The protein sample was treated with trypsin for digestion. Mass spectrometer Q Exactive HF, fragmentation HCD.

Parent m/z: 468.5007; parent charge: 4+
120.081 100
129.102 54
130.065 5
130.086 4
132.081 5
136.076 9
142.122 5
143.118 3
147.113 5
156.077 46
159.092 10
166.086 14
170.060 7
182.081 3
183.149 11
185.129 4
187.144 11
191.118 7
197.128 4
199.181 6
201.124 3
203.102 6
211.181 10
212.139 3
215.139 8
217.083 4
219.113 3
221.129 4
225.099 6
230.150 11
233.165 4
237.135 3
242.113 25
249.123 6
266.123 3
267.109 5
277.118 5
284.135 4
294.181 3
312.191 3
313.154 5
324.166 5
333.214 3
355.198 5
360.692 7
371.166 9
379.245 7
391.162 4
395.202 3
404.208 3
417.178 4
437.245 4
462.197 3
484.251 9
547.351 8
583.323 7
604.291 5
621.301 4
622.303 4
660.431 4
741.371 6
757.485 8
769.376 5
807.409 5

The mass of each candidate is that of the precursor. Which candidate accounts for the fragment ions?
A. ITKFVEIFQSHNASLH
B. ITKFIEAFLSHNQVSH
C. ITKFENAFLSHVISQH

Result: C, ITKFENAFLSHVISQH.

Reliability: 99%
Peak labels: 120.08 F immonium; 156.08 y1; 187.14 a2; 371.17 y3; 484.25 y4; 215.14 b2; 583.32 y5; 360.69 y6++; 267.11 y2-NH3; 324.17 int(SHV); 807.41 y7; 391.16 int(FEN); 197.13 b2-H2O; 284.14 y2; 462.20 int(FENA); 404.21 y7++; 266.12 y2-H2O; 395.20 y7-H2O++